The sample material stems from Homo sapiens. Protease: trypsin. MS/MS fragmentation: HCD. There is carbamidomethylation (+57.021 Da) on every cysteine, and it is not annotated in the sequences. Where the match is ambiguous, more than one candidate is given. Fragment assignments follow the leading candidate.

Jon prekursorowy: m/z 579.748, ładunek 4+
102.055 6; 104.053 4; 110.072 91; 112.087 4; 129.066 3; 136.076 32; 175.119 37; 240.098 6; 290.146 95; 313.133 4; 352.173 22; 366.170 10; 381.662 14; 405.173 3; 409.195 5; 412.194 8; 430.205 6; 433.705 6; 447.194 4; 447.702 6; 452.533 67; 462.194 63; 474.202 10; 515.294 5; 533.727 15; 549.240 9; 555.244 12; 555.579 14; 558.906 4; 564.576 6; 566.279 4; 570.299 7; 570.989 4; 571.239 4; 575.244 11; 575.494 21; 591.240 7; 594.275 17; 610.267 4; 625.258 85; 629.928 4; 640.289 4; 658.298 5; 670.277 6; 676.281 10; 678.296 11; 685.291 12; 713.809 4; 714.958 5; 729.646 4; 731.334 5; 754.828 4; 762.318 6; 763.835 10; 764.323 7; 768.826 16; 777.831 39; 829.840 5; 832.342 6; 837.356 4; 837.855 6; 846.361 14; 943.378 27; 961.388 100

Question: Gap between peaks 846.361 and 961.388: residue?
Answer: The interval measures 115.027 and matches aspartate (D), residue mass 115.027.

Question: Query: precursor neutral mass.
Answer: 2314.963 Da, found by subtracting 1.00728 from the m/z and multiplying the difference by 4.

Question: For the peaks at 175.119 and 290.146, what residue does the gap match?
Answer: The gap is 115.027, which matches aspartate (D), residue mass 115.027.

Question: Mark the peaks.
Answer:
- y1 +R, 175.119
- y2 +D, 290.146
- y3 +D, 405.173
- y4 +G, 462.194
- y5 +Y, 625.258
- y5^2, 313.133
- y6 +H, 762.318
- y6^2, 381.662
- y8^2 +GQ, 474.202
- y11^2 +HRD, 678.296
- y11^3, 452.533
- y13^2 +GD, 764.323
- y14^2 +M, 829.840
- y19^3, 729.646
- b4, 430.205
- b6 +PM, 658.298
- b8 +MG, 846.361
- b9 +D, 961.388
- b12^2 +HRD, 685.291
- b14^2 +GQ, 777.831
- b15^3 +H, 564.576
- b18^3 +YGD, 676.281
- b4-18, 412.194
- b6-18, 640.289
- b9-18, 943.378
- b14-18^2, 768.826
- b15-18^2, 837.356
- b15-17^2, 837.855
- a1, 102.055
- p-18^4, 575.244
- p-17^4, 575.494
- int(DHR), 409.195
- imm. M, 104.053
- imm. H, 110.072
- imm. R-17, 112.087
- imm. Y, 136.076

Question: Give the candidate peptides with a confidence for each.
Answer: EGSRPMMGDHRDGQHYGDDR
Est. probability: 99%

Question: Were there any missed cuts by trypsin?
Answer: 1 (after R11).

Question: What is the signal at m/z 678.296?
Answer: m/z 678.296 is y11^2: the last 11 residues (HRDGQHYGDDR), charge 2+.

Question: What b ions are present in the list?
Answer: b4, b6, b8, b9, b12, b14, b15 and b18.

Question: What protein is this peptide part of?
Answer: Scaffold attachment factor B2 (SAFB2, Q14151), residues 785 to 804.